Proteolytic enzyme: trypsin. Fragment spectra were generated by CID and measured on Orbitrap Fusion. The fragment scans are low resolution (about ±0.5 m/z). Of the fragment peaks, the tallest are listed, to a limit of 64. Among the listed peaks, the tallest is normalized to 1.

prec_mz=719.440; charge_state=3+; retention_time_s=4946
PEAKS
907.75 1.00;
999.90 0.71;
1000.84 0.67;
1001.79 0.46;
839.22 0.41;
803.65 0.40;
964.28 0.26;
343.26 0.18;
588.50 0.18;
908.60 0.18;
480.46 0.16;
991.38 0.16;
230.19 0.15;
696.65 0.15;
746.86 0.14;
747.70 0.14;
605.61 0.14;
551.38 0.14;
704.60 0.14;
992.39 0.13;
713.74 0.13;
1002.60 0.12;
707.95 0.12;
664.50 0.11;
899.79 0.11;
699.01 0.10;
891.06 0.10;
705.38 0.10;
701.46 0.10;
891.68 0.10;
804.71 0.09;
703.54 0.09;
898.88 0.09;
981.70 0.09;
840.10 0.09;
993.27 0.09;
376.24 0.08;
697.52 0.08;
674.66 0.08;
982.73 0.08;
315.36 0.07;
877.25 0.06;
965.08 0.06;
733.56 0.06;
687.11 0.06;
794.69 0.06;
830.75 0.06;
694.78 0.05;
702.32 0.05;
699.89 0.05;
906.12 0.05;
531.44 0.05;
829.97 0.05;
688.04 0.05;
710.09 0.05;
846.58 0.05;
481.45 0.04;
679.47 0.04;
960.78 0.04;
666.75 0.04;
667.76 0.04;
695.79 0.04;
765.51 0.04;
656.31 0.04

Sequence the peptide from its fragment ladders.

The precursor ion at m/z 719.440 carries charge 3+, so its neutral mass is 2155.298 Da.

Series: y; read from: C-terminus; start: water plus a proton (19.018):
y1 376.24: +357.22 = K(+229.16)
y2 733.56: +357.32 = K(+229.16)
y3 846.58: +113.02 = L/I
y4 960.78: +114.20 = N
Spacing between the final y ion and MH+: 1195.53 = a gap that this step does not resolve

Reading the b ions from the N-terminus, with a proton (1.007) as the start:
b1 343.26: +342.25 = L/I with the terminal +229.16
b2 480.46: +137.20 = H
b3 551.38: +70.92 = A
b4 664.50: +113.12 = L/I
b5 765.51: +101.01 = T
b7 981.70: +216.19 = possibly D + T, or E + S (order not shown)

The complement of y 960.78 lies 214.83 from b 981.70: possibly N + T, or Q + S (order not shown)

Partial sequence: (tmt)-LHALT[216.19][214.83]NLK(tmt)K(tmt). I and L are not distinguished.

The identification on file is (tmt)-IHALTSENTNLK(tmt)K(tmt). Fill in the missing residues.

- SE: calculated 216.075, observed 216.19
- NT: calculated 215.091, observed 214.83
Peptide mass: 2155.293 Da (calculated).

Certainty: 0.99
Assignments: y1 (376.24) | y2 (733.56) | y3 (846.58) | y4 (960.78) | y5(2+) (531.44) | y6(2+) (588.50) | y8(2+) (696.65) | y9(2+) (746.86) | y10(2+) (803.65) | y11(2+) (839.22) | y12(2+) (907.75) | y12(3+) (605.61) | b1 (343.26) | b2 (480.46) | b3 (551.38) | b4 (664.50) | b5 (765.51) | b7 (981.70) | b12(2+) (891.06) | b11-18(2+) (703.54) | a1 (315.36) | precursor-18(3+) (713.74) | b2 iso1 (481.45)